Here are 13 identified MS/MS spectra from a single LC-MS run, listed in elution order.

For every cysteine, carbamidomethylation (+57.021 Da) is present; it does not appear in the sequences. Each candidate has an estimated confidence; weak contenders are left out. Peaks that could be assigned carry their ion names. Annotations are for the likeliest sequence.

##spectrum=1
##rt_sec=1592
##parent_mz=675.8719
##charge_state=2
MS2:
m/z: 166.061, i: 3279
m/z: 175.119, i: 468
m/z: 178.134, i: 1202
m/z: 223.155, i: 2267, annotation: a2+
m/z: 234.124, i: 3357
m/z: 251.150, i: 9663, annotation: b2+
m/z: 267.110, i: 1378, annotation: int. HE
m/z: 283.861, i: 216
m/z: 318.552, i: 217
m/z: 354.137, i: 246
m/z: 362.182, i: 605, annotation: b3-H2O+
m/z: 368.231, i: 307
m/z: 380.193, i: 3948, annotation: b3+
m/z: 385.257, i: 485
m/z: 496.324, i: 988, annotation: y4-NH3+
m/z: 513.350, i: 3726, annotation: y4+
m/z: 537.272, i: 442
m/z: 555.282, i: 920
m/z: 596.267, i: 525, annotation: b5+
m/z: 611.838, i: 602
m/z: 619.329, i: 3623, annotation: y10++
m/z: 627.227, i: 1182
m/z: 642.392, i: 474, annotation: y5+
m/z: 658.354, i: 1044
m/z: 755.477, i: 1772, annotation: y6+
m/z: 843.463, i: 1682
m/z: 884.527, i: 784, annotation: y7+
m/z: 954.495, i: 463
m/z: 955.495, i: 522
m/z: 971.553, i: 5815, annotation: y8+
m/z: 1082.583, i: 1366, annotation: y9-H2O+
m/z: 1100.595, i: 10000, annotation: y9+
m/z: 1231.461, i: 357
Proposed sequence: LHESELEPIRK
Posterior probability: 99%
Molecular formula: C59H99N17O19
Taxon: Salmo salar
Measured neutral mass: 1349.729 Da
Stretches of unproven order: P8-K11

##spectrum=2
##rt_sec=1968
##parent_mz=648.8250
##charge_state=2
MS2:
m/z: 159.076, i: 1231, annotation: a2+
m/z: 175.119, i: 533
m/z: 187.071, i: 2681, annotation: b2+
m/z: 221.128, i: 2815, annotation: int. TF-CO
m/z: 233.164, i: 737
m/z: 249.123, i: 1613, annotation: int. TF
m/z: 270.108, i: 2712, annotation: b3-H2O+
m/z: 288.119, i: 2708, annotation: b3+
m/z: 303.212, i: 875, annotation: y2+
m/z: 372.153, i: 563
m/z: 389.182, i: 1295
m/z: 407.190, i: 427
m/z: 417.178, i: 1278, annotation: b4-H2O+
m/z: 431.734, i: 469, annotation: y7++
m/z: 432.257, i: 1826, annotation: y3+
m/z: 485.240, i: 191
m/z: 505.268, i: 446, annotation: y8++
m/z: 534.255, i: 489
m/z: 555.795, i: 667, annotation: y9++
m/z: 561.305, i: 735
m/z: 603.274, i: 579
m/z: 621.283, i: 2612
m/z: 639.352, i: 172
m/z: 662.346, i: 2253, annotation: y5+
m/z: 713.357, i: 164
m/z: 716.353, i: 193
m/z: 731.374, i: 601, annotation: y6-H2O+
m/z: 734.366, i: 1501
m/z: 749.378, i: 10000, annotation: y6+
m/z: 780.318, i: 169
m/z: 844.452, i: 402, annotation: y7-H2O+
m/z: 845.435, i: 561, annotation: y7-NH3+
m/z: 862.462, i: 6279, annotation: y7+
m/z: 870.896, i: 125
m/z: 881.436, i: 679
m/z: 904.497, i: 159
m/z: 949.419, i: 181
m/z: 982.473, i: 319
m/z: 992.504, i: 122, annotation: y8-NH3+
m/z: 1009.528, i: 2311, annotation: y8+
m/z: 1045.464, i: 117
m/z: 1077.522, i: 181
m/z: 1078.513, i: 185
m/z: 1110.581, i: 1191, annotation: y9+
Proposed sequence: GETFLSTEERK
Posterior probability: 99%
Molecular formula: C55H89N15O21
Measured neutral mass: 1295.635 Da
Stretches of unproven order: G1-E2, T7-E8, R10-K11

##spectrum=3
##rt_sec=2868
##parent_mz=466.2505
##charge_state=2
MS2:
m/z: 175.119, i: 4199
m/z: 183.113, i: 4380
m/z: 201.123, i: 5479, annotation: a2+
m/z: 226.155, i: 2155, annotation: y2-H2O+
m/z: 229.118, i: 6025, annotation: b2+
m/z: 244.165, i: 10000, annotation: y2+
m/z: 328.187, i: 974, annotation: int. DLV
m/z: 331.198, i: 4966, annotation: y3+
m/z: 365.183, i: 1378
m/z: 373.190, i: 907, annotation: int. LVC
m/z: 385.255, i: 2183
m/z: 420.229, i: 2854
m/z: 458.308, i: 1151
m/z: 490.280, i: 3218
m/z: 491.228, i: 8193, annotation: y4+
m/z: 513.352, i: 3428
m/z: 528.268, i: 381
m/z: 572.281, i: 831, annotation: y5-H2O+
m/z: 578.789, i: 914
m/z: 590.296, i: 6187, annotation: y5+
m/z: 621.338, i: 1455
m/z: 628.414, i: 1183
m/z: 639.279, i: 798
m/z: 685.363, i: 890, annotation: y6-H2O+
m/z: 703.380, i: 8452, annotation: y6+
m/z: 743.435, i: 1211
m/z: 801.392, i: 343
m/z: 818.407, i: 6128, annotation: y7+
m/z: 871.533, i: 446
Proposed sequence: LDLVCSPK
Posterior probability: 99%
Molecular formula: C40H70N10O13S
Measured neutral mass: 930.486 Da
Stretches of unproven order: P7-K8

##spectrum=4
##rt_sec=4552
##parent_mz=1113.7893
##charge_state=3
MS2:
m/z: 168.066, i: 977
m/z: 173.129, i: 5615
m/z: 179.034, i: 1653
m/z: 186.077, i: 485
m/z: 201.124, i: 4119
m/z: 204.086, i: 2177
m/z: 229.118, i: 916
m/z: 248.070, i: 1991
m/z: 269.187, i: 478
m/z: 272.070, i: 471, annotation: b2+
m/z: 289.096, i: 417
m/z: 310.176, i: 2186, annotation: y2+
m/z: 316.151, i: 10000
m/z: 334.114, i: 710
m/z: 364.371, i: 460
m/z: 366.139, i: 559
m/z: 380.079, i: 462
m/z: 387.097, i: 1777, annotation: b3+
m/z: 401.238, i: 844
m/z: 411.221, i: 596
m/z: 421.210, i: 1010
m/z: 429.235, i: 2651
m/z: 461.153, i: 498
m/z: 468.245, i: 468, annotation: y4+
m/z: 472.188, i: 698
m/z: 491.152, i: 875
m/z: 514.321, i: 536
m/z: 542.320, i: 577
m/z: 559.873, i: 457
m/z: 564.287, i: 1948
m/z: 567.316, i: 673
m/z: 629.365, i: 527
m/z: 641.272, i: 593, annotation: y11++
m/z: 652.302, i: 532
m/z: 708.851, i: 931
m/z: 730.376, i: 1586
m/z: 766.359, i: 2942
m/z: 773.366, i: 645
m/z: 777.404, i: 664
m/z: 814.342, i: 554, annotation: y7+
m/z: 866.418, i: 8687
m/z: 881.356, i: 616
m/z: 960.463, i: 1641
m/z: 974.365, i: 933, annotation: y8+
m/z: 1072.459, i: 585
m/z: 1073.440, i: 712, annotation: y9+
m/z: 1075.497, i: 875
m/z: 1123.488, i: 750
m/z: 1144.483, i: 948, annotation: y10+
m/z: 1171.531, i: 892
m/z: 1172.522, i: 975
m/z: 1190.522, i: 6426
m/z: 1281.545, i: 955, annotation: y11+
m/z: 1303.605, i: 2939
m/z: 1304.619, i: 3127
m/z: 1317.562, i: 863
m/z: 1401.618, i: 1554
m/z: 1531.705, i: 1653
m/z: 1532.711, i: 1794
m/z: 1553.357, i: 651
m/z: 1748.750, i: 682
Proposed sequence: (-17.03)-QCDINNGGCSHFCVLNAQHAVCDCATGYK
Posterior probability: 90%
Molecular formula: C135H203N43O47S5
Taxon: Salmo salar
Measured neutral mass: 3338.346 Da
Stretches of unproven order: Q1-C2, I4-Q18, D23-A25, T26-G27, Y28-K29

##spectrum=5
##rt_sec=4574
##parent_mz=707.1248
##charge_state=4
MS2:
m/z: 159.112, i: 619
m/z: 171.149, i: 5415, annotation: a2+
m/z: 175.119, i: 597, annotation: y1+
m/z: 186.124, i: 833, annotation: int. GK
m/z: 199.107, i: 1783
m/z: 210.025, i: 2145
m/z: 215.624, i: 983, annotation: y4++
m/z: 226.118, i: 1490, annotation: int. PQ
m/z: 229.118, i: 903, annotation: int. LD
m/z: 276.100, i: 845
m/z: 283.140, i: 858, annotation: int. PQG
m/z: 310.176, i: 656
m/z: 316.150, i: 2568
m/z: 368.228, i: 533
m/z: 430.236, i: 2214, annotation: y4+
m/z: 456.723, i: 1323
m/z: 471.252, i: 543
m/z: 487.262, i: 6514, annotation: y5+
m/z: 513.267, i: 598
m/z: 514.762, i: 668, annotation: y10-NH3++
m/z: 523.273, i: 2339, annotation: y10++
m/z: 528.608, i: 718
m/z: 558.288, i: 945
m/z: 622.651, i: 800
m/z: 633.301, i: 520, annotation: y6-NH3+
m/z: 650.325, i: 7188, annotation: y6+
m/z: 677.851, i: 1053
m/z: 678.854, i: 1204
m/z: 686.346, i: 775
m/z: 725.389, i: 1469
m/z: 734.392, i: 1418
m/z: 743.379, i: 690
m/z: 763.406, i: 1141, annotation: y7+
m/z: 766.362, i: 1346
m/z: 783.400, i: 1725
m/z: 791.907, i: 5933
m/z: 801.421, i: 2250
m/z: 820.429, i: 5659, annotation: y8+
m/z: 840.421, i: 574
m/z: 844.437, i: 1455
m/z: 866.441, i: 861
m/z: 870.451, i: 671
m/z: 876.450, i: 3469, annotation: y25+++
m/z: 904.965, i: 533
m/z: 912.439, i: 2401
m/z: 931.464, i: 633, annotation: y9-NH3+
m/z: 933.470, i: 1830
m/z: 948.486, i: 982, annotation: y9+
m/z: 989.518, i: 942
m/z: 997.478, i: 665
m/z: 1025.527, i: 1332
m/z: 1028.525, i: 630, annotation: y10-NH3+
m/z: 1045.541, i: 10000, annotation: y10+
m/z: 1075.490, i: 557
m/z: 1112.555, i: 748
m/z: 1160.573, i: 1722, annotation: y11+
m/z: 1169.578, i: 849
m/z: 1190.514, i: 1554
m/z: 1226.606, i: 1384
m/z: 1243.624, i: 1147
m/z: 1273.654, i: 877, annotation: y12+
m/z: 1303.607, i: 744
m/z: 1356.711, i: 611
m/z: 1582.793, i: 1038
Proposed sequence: VVPEGIRTEELSGGKLDPQGLYGPASR
Posterior probability: 90%
Molecular formula: C123H201N35O41
Taxon: Salmo salar
Measured neutral mass: 2824.470 Da
Stretches of unproven order: P3-K15, P24-S26

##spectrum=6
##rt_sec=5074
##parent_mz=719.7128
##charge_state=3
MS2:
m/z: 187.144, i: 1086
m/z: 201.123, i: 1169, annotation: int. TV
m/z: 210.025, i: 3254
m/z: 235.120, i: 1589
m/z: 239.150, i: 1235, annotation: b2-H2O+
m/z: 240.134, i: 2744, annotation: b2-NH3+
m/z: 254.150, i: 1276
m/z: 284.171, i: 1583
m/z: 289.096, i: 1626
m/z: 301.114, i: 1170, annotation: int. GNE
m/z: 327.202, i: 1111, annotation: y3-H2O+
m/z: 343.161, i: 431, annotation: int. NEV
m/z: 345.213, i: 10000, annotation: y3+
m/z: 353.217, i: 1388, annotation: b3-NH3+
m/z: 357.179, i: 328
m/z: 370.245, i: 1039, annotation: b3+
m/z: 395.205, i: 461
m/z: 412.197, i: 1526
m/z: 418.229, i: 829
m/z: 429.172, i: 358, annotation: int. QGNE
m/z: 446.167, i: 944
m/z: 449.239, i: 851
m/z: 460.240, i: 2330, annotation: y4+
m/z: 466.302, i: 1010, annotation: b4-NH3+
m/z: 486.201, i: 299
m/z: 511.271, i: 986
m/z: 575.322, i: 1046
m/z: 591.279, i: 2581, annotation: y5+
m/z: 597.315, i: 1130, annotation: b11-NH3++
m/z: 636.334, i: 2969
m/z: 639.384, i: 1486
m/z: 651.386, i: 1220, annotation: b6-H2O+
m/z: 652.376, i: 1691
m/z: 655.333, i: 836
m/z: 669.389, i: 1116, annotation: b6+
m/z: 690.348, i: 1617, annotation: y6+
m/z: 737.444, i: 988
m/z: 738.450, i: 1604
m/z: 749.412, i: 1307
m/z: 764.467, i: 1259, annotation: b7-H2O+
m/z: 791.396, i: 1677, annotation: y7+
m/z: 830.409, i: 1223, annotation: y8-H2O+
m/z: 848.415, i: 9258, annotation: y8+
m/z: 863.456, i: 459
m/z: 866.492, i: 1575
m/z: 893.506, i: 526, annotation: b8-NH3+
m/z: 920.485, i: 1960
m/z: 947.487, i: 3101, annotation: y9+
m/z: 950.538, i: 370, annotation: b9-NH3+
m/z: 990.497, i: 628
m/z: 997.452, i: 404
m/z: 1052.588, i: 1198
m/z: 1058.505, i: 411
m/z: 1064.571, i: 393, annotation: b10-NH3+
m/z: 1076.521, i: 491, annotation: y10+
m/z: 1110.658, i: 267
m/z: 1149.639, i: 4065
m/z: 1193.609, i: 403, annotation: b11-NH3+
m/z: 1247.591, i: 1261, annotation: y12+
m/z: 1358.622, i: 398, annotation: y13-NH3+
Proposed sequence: QKILDALQGNEVGTVMDPTK
Posterior probability: 99%
Molecular formula: C92H157N25O32S
Measured neutral mass: 2156.117 Da
Stretches of unproven order: Q1-I3, L4-A6, L7-Q8, G9-N10, P18-K20

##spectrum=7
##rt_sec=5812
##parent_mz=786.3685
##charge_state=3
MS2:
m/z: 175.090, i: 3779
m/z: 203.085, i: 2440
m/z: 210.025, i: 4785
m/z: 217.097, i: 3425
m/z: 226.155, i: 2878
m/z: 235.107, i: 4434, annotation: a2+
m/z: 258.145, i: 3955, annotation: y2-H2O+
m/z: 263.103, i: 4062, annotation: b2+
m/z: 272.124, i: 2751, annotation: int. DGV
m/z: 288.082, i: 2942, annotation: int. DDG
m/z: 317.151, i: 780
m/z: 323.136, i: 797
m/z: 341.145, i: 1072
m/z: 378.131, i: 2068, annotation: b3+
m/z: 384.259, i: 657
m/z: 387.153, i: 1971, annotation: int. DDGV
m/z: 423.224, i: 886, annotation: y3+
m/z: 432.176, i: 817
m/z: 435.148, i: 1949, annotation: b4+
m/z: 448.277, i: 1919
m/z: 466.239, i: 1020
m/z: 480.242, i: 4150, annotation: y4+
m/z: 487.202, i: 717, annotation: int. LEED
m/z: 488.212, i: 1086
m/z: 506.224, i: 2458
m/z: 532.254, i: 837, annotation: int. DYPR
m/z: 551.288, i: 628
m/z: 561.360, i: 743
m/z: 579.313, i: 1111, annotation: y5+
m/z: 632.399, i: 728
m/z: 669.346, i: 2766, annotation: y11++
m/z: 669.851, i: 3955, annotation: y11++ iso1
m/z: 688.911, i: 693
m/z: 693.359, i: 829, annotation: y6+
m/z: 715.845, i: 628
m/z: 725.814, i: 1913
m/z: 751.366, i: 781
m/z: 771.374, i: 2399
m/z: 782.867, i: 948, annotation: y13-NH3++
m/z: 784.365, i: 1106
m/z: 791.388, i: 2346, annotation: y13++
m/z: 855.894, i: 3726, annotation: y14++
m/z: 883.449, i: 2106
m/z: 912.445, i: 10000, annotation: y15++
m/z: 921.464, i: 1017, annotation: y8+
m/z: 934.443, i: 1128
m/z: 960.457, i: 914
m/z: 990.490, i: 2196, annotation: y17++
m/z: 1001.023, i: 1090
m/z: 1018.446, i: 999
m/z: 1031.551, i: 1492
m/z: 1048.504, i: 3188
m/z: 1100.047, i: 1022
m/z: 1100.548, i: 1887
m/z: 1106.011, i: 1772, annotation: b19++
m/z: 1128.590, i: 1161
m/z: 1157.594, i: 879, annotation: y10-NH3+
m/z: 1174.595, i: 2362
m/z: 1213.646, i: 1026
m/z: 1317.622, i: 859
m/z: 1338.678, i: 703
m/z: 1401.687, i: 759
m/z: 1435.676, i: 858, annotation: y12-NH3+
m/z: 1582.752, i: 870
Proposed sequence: FDDGVLEEDYPRDINVGFEK
Posterior probability: 99%
Molecular formula: C105H153N25O37
Taxon: Salmo salar
Measured neutral mass: 2356.084 Da
Stretches of unproven order: F1-D2, E8-D9, Y10-R12, D13-I14, F18-E19

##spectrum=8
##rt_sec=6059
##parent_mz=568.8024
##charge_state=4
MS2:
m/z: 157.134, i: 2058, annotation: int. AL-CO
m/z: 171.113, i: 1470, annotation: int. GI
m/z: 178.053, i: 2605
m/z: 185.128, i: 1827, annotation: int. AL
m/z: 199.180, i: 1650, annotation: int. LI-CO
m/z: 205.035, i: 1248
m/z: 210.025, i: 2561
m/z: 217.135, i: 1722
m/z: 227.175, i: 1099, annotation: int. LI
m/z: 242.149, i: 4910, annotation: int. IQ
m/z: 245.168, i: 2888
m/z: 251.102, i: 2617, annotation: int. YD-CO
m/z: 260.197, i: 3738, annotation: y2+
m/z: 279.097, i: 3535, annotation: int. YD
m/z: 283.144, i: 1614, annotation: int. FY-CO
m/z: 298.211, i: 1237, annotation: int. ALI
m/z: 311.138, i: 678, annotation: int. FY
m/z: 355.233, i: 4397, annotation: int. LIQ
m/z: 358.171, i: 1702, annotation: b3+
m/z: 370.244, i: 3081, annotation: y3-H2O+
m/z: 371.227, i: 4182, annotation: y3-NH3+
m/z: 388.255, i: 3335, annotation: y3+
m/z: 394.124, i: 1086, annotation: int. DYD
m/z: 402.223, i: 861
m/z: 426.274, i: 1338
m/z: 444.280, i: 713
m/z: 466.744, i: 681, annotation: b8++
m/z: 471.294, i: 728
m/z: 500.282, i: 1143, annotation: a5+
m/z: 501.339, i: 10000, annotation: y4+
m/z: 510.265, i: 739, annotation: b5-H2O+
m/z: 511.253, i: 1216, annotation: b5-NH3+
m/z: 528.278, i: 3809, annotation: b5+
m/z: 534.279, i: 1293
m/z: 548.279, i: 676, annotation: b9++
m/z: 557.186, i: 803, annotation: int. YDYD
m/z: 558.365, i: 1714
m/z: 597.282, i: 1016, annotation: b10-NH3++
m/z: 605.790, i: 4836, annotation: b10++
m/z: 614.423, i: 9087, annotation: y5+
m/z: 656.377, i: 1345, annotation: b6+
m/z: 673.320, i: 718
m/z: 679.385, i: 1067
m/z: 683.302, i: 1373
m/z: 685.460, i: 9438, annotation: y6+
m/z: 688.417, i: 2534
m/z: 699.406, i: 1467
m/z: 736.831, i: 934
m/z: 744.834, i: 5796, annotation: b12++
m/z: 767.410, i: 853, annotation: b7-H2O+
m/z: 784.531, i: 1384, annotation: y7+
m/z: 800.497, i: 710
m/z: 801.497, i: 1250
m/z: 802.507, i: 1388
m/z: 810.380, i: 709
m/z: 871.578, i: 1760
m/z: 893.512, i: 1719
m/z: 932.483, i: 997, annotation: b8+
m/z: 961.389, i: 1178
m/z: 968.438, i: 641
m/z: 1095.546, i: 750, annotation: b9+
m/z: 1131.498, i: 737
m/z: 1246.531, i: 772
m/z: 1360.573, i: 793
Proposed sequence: KNDGIKEFYDYDVALIQLK
Posterior probability: 99%
Molecular formula: C105H162N24O32
Taxon: Salmo salar
Measured neutral mass: 2271.180 Da
Stretches of unproven order: K1-D3, G4-I5, E7-F8, Y11-D12, L18-K19

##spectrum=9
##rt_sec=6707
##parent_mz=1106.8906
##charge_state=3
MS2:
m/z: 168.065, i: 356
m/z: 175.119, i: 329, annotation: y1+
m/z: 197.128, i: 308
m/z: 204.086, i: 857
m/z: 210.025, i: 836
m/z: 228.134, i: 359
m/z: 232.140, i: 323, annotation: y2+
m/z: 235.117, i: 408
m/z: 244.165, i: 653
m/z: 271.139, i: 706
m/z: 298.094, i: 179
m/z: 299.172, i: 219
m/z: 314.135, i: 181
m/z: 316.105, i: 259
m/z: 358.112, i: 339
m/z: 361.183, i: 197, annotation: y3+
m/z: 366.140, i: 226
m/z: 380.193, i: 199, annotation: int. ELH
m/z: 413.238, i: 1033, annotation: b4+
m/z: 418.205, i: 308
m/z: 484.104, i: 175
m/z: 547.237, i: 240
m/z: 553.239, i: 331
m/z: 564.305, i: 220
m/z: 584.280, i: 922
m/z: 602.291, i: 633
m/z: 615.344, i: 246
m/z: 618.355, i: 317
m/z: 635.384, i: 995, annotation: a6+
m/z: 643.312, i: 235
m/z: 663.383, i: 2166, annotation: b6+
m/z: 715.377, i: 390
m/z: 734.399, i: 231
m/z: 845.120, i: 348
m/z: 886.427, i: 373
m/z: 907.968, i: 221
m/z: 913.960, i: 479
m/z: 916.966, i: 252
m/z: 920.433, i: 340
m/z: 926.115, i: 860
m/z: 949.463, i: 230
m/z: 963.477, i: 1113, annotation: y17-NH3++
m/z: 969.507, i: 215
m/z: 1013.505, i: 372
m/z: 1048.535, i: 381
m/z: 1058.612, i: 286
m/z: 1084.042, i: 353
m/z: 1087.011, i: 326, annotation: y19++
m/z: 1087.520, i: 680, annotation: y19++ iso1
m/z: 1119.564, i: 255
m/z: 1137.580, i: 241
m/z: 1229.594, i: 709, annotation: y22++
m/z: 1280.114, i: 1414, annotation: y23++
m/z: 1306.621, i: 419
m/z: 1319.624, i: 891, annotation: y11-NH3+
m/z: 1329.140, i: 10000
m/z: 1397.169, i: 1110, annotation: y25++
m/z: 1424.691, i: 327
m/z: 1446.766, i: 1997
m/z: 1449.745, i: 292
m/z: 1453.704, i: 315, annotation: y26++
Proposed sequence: LAVELHPTGEVTEYTATIGYEIVREGEEGR
Posterior probability: 90%
Molecular formula: C145H228N38O51
Measured neutral mass: 3317.650 Da
Stretches of unproven order: L1-E4, G9-V11, T12-E27

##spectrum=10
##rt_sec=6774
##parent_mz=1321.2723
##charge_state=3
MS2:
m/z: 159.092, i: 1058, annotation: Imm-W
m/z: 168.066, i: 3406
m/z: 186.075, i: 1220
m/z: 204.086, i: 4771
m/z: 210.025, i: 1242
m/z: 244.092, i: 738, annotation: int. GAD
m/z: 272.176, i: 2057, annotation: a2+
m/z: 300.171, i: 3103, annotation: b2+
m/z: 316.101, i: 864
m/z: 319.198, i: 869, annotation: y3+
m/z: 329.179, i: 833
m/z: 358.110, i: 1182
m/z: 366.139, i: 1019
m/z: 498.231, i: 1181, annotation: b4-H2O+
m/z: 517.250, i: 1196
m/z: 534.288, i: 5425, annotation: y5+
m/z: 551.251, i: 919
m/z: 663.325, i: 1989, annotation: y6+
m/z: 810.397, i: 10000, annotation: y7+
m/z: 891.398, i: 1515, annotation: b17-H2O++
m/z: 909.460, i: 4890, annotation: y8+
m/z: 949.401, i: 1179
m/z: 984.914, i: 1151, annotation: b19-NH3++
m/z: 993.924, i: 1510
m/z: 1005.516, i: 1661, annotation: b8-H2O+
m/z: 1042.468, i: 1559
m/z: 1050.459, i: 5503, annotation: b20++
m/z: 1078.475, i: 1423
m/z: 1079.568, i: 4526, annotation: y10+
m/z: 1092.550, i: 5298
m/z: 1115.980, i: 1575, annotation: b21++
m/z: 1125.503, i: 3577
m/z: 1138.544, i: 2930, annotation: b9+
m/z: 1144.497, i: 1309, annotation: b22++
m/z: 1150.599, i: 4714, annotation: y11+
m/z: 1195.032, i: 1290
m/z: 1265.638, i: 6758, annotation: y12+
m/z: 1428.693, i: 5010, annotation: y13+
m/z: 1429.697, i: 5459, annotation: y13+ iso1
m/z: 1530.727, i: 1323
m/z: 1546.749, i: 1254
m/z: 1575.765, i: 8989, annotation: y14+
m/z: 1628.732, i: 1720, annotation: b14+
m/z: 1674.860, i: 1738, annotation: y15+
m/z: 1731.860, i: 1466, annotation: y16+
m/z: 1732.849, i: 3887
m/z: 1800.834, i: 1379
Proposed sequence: IWDTIEKHDTGCTAGGGADNMGVFYDAGLVFETNTAK
Posterior probability: 90%
Molecular formula: C172H257N45O59S2
Measured neutral mass: 3960.795 Da
Stretches of unproven order: I1-W2, D3-D9, T10-A14, G15-N20, G28-L29, T33-N34, T35-K37

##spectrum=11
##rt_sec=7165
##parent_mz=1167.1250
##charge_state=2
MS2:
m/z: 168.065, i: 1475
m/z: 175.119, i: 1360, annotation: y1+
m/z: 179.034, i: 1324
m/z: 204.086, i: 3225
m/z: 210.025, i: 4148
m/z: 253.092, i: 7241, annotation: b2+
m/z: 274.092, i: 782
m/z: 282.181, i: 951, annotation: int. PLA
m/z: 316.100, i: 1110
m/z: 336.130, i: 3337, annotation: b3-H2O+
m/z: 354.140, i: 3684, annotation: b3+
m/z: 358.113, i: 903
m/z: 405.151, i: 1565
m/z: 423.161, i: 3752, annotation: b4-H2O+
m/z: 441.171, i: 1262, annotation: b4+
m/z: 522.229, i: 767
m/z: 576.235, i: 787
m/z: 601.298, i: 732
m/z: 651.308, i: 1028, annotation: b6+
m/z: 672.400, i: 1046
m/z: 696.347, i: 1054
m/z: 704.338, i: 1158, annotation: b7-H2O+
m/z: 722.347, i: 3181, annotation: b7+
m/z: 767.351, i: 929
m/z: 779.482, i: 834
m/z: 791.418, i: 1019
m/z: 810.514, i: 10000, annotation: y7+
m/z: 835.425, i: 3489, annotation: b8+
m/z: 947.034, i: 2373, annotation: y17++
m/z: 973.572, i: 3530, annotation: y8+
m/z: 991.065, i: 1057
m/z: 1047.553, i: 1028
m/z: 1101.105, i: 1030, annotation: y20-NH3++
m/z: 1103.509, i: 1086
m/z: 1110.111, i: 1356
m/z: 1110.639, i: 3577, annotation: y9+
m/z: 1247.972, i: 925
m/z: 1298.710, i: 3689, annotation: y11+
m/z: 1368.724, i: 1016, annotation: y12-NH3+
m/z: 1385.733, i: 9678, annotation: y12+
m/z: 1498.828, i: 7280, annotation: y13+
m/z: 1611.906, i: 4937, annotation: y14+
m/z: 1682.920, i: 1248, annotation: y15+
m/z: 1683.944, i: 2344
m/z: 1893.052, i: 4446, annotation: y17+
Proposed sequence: DHTSPLALISGMHYPLAQLIR
Posterior probability: 99%
Molecular formula: C105H169N29O29S
Measured neutral mass: 2332.235 Da
Stretches of unproven order: D1-H2, P5-L6, G11-M12, P15-I20

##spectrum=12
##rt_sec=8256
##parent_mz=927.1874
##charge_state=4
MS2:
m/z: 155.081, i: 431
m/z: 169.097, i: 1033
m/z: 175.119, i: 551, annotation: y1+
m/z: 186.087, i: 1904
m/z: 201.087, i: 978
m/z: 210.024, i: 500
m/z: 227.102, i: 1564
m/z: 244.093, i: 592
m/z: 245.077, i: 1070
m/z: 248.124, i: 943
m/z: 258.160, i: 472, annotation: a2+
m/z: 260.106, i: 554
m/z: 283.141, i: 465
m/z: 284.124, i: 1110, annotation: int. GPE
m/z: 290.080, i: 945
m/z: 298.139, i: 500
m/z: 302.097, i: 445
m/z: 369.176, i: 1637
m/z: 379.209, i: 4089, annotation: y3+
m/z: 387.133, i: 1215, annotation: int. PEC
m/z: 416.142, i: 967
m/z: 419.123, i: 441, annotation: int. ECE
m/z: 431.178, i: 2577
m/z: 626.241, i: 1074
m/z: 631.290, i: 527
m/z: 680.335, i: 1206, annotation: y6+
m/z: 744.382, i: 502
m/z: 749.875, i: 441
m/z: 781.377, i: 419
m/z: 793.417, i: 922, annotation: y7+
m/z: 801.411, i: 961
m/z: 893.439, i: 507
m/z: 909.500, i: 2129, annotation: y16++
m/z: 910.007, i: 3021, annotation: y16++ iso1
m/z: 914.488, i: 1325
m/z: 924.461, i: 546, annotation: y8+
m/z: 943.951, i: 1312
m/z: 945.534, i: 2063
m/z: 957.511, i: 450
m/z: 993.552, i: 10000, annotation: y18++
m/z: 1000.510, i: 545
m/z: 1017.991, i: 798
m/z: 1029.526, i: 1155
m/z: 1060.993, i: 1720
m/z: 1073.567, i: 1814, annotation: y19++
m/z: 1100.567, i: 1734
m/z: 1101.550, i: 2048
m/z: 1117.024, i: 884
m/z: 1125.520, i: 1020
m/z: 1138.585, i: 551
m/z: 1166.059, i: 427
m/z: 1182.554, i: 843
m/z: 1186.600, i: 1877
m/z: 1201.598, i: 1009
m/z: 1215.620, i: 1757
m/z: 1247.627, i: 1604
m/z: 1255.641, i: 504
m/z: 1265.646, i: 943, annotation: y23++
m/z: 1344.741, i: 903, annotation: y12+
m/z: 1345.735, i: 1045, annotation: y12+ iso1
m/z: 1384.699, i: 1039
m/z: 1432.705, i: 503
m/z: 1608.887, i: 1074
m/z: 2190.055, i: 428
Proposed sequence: WVDDECEEITGPECPAGFIRPPLIMLSVDGFR
Posterior probability: 90%
Molecular formula: C164H249N41O51S3
Taxon: Salmo salar
Measured neutral mass: 3704.720 Da
Stretches of unproven order: W1-I9, T10-E13, P15-A16, G17-R20, P21-I24, S27-D29, G30-F31

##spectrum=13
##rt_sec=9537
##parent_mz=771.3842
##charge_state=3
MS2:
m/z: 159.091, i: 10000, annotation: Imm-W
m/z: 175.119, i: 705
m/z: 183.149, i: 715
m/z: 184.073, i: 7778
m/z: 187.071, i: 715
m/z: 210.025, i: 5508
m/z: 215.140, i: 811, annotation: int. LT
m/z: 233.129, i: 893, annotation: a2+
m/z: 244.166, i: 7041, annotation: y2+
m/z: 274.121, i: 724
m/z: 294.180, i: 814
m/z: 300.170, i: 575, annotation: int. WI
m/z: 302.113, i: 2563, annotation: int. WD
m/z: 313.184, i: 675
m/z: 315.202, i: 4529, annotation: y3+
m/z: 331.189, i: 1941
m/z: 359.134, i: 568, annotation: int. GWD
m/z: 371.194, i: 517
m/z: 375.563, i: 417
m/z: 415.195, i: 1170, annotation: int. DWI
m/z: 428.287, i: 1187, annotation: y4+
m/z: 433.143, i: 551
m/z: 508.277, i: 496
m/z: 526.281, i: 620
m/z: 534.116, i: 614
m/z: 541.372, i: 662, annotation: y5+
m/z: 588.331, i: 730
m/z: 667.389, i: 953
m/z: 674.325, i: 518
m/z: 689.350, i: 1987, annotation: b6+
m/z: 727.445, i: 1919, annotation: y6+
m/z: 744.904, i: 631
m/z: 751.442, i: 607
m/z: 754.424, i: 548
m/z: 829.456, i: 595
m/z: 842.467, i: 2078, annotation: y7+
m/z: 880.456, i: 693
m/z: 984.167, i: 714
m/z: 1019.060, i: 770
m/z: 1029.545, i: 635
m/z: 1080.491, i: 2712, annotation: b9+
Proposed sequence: YPLTVDFEDFGWDWIIAPK
Posterior probability: 90%
Molecular formula: C114H154N22O30
Measured neutral mass: 2311.131 Da
Stretches of unproven order: Y1-D6, F7-D9, F10-W12, P18-K19

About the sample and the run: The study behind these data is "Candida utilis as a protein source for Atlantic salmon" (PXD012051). The sample was taken from Salmo salar. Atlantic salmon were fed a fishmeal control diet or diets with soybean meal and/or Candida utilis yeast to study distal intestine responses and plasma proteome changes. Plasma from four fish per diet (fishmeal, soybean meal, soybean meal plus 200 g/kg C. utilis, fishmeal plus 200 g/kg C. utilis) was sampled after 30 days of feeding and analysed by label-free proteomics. Recorded for this sample: material: blood plasma. Protease for the digest: trypsin. Data were collected on Q Exactive.